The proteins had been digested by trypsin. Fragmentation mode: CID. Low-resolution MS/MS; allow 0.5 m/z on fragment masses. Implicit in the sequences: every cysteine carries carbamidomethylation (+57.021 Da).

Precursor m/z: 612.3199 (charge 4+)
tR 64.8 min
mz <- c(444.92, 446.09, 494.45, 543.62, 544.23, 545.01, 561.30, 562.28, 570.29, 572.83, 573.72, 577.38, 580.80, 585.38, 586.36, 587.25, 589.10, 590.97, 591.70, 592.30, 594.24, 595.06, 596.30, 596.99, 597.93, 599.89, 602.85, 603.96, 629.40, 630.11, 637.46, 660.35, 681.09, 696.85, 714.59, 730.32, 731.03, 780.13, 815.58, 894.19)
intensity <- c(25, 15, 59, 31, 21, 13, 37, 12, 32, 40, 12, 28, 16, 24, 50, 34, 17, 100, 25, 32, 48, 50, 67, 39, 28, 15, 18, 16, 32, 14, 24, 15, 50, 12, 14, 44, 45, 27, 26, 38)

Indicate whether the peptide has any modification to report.
No modifications to list.

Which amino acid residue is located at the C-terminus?
Arginine [R].

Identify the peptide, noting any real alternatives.
RWQAFQAVVSEQREAVDSALR (99%)

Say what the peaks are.
561.30 = y5+, 660.35 = y6+, 637.46 = y11++, 681.09 = y12++, 730.32 = y13++, 780.13 = y14++, 815.58 = y15++, 444.92 = b7++, 494.45 = b8++, 894.19 = b15++, 572.83 = y10++ or b14+++, 562.28 = y5+ M+1

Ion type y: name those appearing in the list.
y5, y6, y11, y12, y13, y14 and y15.